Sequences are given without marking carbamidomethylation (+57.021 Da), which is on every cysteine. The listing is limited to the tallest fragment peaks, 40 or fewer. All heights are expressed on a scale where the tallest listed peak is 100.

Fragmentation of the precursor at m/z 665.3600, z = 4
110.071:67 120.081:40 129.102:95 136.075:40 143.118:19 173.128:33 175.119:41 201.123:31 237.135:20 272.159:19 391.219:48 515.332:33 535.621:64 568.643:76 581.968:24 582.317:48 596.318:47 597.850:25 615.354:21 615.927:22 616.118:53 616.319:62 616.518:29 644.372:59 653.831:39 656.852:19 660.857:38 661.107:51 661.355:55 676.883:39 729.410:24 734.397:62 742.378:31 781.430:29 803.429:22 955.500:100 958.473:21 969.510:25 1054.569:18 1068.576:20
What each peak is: 110.071 [imm(H)], 175.119 [y1], 237.135 [int. VH], 391.219 [y6^2], 515.332 [y4], 535.621 [y14^3], 568.643 [y15^3], 596.318 [b10^2], 644.372 [y5], 653.831 [b11^2], 660.857 [p-18^4], 661.107 [p-17^4], 661.355 [p-17^4 iso1], 676.883 [y12^2], 734.397 [y13^2], 781.430 [y6], 955.500 [b8], 969.510 [y8], 1054.569 [b9], 1068.576 [y9]
Suggested sequence: [-17.0265]-QIRTKVMDVHDGKVVSTHEQVLR
Posterior probability: 90%
Modified residues: cyclisation to pyroglutamate on the N-terminus; Share of listed intensity explained: 58%; Backbone bonds with an ion: 10 of 22; Species: Homo sapiens; Measured neutral mass: 2657.411 Da; Order not fixed by the main ion series: Q1-D8, G12-V14, S16-T17, Q20-L22

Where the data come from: In terms of species, the sample is from Homo sapiens. Protease: trypsin. Spectra were acquired by HCD fragmentation.